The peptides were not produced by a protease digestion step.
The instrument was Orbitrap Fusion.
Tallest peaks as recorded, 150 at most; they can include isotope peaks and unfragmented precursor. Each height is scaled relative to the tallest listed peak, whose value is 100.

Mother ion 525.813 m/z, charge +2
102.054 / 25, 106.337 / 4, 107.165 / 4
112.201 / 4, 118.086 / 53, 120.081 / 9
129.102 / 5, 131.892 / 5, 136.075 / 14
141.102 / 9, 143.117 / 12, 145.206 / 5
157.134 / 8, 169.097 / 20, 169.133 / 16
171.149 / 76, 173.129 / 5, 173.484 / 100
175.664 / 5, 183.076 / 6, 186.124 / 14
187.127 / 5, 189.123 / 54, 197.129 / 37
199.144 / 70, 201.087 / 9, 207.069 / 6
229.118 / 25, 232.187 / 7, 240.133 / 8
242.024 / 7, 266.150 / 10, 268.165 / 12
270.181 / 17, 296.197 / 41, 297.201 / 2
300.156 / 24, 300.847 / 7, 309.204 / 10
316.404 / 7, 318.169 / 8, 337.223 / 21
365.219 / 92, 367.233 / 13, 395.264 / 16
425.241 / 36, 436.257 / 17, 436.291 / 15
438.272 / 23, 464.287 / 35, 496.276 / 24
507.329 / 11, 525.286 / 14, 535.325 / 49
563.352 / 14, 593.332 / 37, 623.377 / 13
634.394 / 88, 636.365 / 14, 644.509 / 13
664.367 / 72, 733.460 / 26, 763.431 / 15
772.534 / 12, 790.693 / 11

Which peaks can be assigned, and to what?
118.086 y_1 +V, 189.123 y_2 +A, 318.169 y_3 +E, 199.144 b_2 +VV, 270.181 b_3 +A, 367.233 b_4 +P, 438.272 b_5 +A, 535.325 b_6 +P, 634.394 b_7 +V, 733.460 b_8 +V, 300.156 y_3-H2O, 763.431 y_8-H2O, 171.149 a_2, 507.329 a_6, 240.133 internal APA, 266.150 internal PAP, 268.165 internal VAP, 296.197 internal PVV, 365.219 internal PAPV, 425.241 internal PVVE, 464.287 internal PAPVV, 496.276 internal PVVEA, 593.332 internal PAPVVE, 102.054 Imm-E, 297.201 internal PVV iso1

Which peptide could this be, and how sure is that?
VVAPAPVVEAV
Assignment confidence: 99%
Next best: none found

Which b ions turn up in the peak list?
b2, b3, b4, b5, b6, b7 and b8.